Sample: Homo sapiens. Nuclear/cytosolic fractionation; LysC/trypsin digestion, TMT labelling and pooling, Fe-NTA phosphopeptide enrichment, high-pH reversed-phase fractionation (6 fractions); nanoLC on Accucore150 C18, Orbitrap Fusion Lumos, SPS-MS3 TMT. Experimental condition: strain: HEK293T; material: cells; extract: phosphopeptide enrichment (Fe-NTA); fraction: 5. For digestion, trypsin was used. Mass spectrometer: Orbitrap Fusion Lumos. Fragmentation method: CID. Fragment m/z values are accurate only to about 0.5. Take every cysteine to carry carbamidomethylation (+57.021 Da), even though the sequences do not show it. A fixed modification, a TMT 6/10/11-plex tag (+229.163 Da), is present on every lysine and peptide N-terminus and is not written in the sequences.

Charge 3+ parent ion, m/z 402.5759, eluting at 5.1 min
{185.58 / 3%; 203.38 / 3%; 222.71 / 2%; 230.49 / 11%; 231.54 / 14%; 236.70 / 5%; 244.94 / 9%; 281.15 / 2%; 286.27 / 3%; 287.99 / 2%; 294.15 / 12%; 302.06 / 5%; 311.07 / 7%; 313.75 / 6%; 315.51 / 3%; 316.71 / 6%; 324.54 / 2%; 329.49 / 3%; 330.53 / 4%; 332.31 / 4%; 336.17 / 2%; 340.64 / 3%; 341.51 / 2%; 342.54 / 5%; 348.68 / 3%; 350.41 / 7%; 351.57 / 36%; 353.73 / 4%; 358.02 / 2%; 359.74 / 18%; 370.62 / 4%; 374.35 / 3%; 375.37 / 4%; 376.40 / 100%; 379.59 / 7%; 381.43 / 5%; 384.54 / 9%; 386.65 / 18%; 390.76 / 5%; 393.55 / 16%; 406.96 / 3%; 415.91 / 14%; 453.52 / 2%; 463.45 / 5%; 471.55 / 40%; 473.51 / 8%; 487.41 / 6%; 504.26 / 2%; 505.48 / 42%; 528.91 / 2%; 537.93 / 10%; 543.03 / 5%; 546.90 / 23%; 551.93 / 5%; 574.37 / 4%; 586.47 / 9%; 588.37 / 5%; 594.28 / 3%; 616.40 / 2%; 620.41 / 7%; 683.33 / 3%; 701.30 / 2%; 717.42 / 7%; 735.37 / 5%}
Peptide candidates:
- SVLGDEK, medium, 65%
Fragment matches:
m/z 376.40: y1
m/z 505.48: y2
m/z 351.57: b5(2+)
m/z 415.91: b6(2+)
m/z 294.15: b4(2+)
m/z 586.47: b4
m/z 620.41: y3